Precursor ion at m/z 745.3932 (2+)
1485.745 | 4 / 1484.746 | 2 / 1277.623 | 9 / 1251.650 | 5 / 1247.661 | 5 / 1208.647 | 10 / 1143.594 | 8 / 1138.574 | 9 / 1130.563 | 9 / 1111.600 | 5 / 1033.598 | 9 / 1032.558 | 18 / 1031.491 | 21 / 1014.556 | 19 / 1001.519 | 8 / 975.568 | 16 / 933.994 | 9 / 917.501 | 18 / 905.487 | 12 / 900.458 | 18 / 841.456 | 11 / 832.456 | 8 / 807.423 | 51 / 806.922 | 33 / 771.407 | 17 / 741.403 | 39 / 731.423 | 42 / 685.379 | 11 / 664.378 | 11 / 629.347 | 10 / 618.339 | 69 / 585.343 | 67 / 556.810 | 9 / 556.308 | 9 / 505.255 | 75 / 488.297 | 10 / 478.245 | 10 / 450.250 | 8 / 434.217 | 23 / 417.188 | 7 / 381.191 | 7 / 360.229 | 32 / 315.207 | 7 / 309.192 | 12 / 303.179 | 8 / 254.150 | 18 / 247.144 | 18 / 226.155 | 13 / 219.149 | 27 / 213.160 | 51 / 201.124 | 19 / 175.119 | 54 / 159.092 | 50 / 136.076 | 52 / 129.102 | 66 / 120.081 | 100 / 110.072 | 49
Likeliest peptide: LVFVMEGEPPMLK, 0.99
PTMs: none
Precursor error: -0.1 ppm
Explained intensity: 30%
Bonds covered: 6 of 12
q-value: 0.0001
Source protein: Flap endonuclease GEN homolog 1 (Gen1, Q8BMI4)
Position in protein: 70-82
Taxon: Mus musculus
Neutral mass: 1488.772 Da
Order taken from the database: L1-V2, G7-E8, P9-K13
Peak annotations: 120.081: imm F, 129.102: y1-H2O, 213.160: b2, 360.229: b3, 585.343: y5, 771.407: y7, 900.458: y8, 1031.491: y9, 1130.563: y10, 1277.623: y11

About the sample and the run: Species sampled: Mus musculus. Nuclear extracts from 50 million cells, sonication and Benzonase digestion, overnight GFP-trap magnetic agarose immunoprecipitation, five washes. The sample: material: nuclear extract; extract: GFP-trap immunoprecipitate. Digestion of the proteins employed trypsin. Tandem mass spectra were obtained on Q Exactive HF-X by means of HCD fragmentation.